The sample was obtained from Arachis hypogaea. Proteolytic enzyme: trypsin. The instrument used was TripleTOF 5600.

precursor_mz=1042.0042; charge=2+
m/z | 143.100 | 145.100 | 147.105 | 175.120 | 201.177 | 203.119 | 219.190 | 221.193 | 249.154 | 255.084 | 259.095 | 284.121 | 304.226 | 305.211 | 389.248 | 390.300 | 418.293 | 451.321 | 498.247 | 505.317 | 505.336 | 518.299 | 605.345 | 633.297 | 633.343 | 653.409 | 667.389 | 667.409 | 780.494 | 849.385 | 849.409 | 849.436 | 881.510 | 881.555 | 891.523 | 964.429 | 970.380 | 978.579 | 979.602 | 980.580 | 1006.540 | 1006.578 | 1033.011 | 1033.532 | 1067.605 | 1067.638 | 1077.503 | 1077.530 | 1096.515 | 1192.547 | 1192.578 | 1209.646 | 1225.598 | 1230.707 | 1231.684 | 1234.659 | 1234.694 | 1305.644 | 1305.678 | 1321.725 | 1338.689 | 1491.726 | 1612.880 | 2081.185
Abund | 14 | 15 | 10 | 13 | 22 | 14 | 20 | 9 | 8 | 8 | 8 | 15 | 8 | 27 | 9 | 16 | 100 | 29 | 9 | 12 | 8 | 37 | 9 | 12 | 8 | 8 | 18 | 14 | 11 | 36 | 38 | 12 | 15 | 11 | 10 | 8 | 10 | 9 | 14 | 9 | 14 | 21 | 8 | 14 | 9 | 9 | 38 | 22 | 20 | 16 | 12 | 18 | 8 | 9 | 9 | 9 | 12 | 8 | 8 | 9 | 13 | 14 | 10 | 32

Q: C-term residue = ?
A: Arginine, symbol R.

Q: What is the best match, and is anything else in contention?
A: (itraq8)-ISSWIDLDSEDETIR
Confidence: near certain

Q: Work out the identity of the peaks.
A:
175.120  y1
389.248  y3
518.299  y4
849.385  y7
964.429  y8
1077.503  y9
1192.547  y10
1491.726  y12
418.293  b1
505.336  b2
891.523  b5
1006.540  b6
1234.659  b8
390.300  a1
1033.011  precursor-H2O++
1033.532  precursor-NH3++
305.211  tag ion

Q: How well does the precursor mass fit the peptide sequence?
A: The m/z calculates to 1042.0285, so the error is -23.3 ppm.